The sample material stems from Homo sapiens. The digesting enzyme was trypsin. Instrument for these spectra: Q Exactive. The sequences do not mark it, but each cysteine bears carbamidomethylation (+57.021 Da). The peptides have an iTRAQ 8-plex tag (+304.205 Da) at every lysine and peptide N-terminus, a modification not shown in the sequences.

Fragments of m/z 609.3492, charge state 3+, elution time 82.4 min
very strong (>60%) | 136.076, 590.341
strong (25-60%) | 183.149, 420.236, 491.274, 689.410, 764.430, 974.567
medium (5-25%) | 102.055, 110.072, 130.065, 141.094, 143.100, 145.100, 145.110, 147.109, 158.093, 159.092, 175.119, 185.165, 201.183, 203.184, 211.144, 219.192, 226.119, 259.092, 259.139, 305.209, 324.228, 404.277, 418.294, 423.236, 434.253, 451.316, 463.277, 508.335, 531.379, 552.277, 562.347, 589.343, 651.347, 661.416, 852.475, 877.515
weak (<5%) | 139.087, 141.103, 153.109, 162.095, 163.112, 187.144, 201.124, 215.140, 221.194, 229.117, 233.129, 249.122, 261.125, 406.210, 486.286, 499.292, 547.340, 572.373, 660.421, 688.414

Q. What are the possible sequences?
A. {"DAVVYPILVEFTR": 0.99}

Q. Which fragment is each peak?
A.
102.055	immonium E
136.076	immonium Y
158.093	y1-NH3
175.119	y1
183.149	int. PI-CO
201.124	int. VE-CO
211.144	int. PI
229.117	int. VE
233.129	int. YP-CO
249.122	int. FT
259.139	y2-NH3
261.125	int. YP
324.228	int. PIL
406.210	y3-NH3
420.236	b1
423.236	y3
463.277	a2
491.274	b2
552.277	y4
562.347	a3
590.341	b3
651.347	y5
661.416	a4
689.410	b4
764.430	y6
852.475	b5
877.515	y7
974.567	y8

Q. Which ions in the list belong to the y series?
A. y1, y3, y4, y5, y6, y7 and y8.